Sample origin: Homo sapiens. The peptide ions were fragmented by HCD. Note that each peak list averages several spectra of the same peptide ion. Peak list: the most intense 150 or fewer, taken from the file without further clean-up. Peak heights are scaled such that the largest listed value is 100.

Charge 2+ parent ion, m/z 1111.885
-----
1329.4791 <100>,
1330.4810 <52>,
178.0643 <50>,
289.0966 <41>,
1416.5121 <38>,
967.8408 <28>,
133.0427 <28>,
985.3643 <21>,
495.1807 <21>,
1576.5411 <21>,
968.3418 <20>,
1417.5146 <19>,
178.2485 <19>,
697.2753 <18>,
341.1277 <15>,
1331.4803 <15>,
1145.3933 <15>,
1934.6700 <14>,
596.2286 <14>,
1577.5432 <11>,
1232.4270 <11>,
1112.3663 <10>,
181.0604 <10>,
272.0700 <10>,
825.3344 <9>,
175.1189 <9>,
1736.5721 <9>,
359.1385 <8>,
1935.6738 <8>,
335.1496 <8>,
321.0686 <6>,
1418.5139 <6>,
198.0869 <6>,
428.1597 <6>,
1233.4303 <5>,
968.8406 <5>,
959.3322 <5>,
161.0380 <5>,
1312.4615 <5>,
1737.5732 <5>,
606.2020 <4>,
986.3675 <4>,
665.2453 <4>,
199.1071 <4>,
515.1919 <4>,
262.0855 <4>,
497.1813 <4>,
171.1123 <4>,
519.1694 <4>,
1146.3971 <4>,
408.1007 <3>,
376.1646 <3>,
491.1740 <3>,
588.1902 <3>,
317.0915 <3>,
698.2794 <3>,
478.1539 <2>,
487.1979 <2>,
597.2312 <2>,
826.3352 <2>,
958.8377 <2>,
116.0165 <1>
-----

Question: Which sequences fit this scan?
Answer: C[Carbamidomethyl]QPTC[Carbamidomethyl]C[Carbamidomethyl]SPSC[Carbamidomethyl]C[Carbamidomethyl]QTTC[Carbamidomethyl]C[Carbamidomethyl]R
Chance of being right: 99%

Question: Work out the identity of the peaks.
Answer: 175.1189: y1+ +R, 335.1496: y2+ +C[Carbamidomethyl], 495.1807: y3+ +C[Carbamidomethyl], 596.2286: y4+ +T, 697.2753: y5+ +T, 825.3344: y6+ +Q, 985.3643: y7+ +C[Carbamidomethyl], 1145.3933: y8+ +C[Carbamidomethyl], 1232.4270: y9+ +S, 1329.4791: y10+ +P, 665.2453: y10++, 1416.5121: y11+ +S, 1576.5411: y12+ +C[Carbamidomethyl], 1736.5721: y13+ +C[Carbamidomethyl], 1934.6700: y15+ +PT, 967.8408: y15++, 289.0966: b2+ +C[Carbamidomethyl]Q, 487.1979: b4+ +PT, 478.1539: y3-NH3+, 1312.4615: y10-NH3+, 958.8377: y15-H2O++, 959.3322: y15-NH3++, 272.0700: b2-NH3+, 133.0427: a1+, 171.1123: int PT-CO, 199.1071: int PT, 262.0855: int TC[Carbamidomethyl], 321.0686: int C[Carbamidomethyl]C[Carbamidomethyl], 341.1277: int PTC[Carbamidomethyl]-H2O, 359.1385: int PTC[Carbamidomethyl], 408.1007: int C[Carbamidomethyl]C[Carbamidomethyl]S, 519.1694: int PTC[Carbamidomethyl]C[Carbamidomethyl], 606.2020: int PTC[Carbamidomethyl]C[Carbamidomethyl]S, 597.2312: y4+ M+1, 698.2794: y5+ M+1, 826.3352: y6+ M+1, 968.3418: y15++ M+1, 968.8406: y15++ M+2, 986.3675: y7+ M+1, 1146.3971: y8+ M+1, 1233.4303: y9+ M+1, 1330.4810: y10+ M+1, 1331.4803: y10+ M+2, 1417.5146: y11+ M+1, 1418.5139: y11+ M+2, 1577.5432: y12+ M+1, 1737.5732: y13+ M+1, 1935.6738: y15+ M+1

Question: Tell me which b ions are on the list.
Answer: b2 and b4.

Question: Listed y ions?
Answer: y1, y2, y3, y4, y5, y6, y7, y8, y9, y10, y11, y12, y13 and y15.